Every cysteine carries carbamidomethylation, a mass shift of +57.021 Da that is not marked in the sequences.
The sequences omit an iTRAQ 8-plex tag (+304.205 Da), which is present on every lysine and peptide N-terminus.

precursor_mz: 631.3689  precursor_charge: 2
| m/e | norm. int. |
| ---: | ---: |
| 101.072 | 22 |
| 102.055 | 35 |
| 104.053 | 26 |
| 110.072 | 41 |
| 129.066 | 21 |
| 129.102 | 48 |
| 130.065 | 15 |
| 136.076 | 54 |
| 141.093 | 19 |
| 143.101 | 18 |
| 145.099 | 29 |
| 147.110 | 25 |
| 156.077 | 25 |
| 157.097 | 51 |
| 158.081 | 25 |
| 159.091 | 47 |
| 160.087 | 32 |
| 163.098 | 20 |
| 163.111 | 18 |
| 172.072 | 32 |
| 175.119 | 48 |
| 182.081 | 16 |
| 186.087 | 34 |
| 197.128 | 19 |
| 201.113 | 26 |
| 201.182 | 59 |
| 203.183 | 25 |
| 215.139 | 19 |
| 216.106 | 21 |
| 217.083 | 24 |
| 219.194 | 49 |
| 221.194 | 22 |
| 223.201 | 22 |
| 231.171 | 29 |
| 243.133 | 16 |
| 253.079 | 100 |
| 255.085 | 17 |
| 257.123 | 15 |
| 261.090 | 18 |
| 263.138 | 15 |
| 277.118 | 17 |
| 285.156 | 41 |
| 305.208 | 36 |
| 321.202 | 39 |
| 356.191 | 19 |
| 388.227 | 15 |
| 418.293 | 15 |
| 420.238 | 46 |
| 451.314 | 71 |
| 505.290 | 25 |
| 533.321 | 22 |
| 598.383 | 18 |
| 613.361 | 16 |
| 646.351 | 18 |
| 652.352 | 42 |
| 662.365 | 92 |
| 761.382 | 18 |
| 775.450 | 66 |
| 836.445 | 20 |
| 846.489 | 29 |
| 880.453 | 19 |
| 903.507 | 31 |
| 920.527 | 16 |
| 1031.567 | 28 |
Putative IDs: {"DLELAGQLV": 0.99}
Formula: C49[13C]7H96N13[15N]O18 | Calculated monoisotopic mass: 1260.7232 Da | Mass error: +0.0 ppm | Bond coverage: 7 of 8 | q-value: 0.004 | Neutral mass: 1260.723 Da | Residues whose order the peaks leave open: L8-V9
Annotated peaks: 101.072 is imm Q; 102.055 is imm E; 231.171 is y2; 420.238 is b1; 533.321 is b2; 662.365 is b3; 775.450 is b4; 846.489 is b5; 903.507 is b6; 1031.567 is b7

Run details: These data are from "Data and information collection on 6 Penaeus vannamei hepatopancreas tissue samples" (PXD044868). The material is from Penaeus vannamei. Proteolysis was carried out with trypsin. The peptides were measured on Q Exactive HF.